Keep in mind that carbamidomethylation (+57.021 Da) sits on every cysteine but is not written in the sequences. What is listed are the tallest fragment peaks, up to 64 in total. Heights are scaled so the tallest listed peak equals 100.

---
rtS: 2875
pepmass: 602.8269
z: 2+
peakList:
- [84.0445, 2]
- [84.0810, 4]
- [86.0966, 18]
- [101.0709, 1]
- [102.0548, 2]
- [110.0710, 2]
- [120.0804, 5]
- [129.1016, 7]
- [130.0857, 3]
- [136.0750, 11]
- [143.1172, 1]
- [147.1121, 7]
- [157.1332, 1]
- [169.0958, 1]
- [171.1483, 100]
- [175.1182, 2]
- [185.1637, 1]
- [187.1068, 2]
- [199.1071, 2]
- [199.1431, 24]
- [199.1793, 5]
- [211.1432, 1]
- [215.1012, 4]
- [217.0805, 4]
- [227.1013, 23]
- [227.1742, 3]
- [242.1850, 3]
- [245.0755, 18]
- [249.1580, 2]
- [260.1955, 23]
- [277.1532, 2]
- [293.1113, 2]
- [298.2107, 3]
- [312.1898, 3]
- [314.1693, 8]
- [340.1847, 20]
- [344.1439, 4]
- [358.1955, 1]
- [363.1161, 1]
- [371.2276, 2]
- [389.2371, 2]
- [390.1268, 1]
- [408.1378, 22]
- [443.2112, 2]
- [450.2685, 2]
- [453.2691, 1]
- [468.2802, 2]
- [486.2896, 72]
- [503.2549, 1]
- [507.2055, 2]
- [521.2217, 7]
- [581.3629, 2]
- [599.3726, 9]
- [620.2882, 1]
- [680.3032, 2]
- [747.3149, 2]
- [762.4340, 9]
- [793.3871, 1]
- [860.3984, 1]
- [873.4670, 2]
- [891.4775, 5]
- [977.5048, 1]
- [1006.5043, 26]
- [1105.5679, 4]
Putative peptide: VVDEYLPEIK
Est. probability: 99%
Mass error: +0.4 ppm
Explained intensity: 92%
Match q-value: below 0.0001
Source protein: Uncharacterized protein (PHATRDRAFT_47103, B7G2G3)
Protein positions: 71-80
Observed mass: 1203.639 Da
Marked peaks:
m/z 84.0445: immonium E-H2O
m/z 84.0810: immonium K-NH3
m/z 86.0966: immonium L/I
m/z 102.0548: immonium E
m/z 129.1016: y1-H2O
m/z 130.0857: y1-NH3
m/z 136.0750: immonium Y
m/z 147.1121: y1
m/z 171.1483: a2
m/z 187.1068: int VD-CO
m/z 199.1071: int PE-CO
m/z 199.1431: b2
m/z 211.1432: int LP
m/z 215.1012: int VD
m/z 217.0805: int DE-CO
m/z 227.1013: int PE
m/z 242.1850: y2-H2O
m/z 245.0755: int DE
m/z 249.1580: int YL-CO
m/z 260.1955: y2
m/z 277.1532: int YL
m/z 293.1113: int EY
m/z 314.1693: b3
m/z 340.1847: int LPE
m/z 344.1439: int VDE
m/z 371.2276: y3-H2O
m/z 389.2371: y3
m/z 390.1268: int DEY-H2O
m/z 408.1378: int DEY
m/z 443.2112: b4
m/z 453.2691: int LPEI
m/z 468.2802: y4-H2O
m/z 486.2896: y4
m/z 507.2055: int VDEY
m/z 521.2217: int DEYL
m/z 581.3629: y5-H2O
m/z 599.3726: y5
m/z 762.4340: y6
m/z 873.4670: y7-H2O
m/z 891.4775: y7
m/z 1006.5043: y8
m/z 1105.5679: y9

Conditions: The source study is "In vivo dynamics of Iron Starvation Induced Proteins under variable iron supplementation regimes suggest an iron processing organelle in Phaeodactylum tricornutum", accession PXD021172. The sample comes from Phaeodactylum tricornutum. The peptides result from digestion with trypsin. Acquired on Q Exactive Plus.